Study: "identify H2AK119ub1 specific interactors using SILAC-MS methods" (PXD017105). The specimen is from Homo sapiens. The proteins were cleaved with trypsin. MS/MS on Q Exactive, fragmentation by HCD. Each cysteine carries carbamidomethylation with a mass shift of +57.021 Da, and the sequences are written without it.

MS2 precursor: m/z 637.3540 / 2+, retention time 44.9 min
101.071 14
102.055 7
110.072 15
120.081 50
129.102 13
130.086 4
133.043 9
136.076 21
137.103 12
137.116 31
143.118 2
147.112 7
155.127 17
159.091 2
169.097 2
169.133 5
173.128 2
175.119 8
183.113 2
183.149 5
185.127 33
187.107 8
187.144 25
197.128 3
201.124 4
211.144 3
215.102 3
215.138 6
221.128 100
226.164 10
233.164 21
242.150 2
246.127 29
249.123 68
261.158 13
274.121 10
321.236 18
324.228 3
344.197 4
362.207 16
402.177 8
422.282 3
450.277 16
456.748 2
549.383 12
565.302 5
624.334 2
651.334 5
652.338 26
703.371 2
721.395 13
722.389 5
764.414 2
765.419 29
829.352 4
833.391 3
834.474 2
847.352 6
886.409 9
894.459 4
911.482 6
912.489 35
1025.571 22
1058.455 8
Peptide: TFLFISDEK(+8.01)R(+10.01)
ID confidence: probable
Chemical formula: C46[13C]12H90N8[15N]6O17
Intensity explained: 56%
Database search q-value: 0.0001
Order not shown by the fragments: T1-F2
Fragment ions:
y1+ +R(+10.01)	185.127
y2+ +K(+8.01)	321.236
y3+ +E	450.277
y4+ +D	565.302
y5+ +S	652.338
y6+ +I	765.419
y7+ +F	912.489
y7++	456.748
y8+ +L	1025.571
b2+ +TF	249.123
b3+ +L	362.207
b3-H2O+	344.197
a2+	221.128
int. IS-CO	173.128
int. IS-H2O	183.113
int. IS	201.124
int. FL-CO	233.164
int. FL	261.158
immonium E	102.055
immonium F	120.081